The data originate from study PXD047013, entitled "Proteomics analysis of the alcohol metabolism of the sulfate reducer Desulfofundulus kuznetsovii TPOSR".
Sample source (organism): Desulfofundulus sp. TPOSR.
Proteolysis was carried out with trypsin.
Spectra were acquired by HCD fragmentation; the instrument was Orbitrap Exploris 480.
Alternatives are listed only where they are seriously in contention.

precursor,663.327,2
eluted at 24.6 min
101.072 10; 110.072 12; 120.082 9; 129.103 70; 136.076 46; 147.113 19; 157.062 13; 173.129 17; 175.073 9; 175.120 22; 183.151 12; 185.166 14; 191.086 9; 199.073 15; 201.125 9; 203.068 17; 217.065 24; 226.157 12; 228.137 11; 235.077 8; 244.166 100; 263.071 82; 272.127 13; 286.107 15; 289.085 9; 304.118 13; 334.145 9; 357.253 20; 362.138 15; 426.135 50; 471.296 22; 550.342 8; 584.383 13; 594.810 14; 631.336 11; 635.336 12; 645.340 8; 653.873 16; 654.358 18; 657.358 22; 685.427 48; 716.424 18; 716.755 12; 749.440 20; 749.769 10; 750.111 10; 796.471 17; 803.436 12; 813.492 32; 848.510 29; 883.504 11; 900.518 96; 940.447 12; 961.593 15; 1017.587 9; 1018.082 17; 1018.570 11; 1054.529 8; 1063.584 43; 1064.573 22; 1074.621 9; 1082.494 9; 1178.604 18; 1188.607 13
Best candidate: M(+15.99)DYSQTLNLPK (very high)
Molecular formula: C57H92N14O20S | Bonds covered: 10 of 10 | Measured neutral mass: 1324.639 Da
Peak annotations: 101.072 immonium Q, 129.103 y1-H2O, 136.076 immonium Y, 147.113 y1, 199.073 b2-CH4SO, 226.157 y2-H2O, 228.137 LN internal, 235.077 a2, 244.166 y2, 263.071 b2, 357.253 y3, 362.138 b3-CH4SO, 426.135 b3, 471.296 y4, 584.383 y5, 685.427 y6, 796.471 y7-NH3, 813.492 y7, 883.504 y8-NH3, 900.518 y8, 1063.584 y9, 1082.494 b9, 1178.604 y10